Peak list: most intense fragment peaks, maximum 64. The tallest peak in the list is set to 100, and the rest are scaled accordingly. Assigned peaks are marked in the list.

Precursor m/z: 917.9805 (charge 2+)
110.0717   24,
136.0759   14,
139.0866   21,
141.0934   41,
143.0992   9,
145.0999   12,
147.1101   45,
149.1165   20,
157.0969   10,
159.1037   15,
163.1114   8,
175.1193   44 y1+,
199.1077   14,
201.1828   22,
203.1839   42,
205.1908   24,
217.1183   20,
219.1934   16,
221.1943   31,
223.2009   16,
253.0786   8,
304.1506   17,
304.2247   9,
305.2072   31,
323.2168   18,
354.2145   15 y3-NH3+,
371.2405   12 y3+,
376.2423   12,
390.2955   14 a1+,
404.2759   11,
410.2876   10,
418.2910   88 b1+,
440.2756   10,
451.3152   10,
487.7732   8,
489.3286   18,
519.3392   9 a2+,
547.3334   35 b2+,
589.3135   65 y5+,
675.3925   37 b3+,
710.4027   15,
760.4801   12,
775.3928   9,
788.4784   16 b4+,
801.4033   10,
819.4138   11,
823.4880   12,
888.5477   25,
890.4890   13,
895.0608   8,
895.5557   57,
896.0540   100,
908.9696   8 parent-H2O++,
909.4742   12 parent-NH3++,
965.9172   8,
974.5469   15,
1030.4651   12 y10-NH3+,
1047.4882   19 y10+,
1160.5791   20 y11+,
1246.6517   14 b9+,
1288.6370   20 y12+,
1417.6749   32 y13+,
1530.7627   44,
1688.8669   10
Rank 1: [iTRAQ8plex]-LEQIQGGTDMSPVR (confident, 99%)
Elemental formula: C70[13C]7H131N22[15N]O26S; Monoisotopic mass: 1833.9562 Da; Error: -5.3 ppm; Intensity explained: 34%; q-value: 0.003; Organism: Penaeus vannamei; Observed mass: 1833.946 Da

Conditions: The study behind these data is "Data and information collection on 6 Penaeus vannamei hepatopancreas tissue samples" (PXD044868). The material is from Penaeus vannamei. Sample details: material: hepatopancreas; treatment: white spot syndrome virus infection; time: 12 h post infection. Enzyme used for proteolysis: trypsin. Spectra from Q Exactive HF.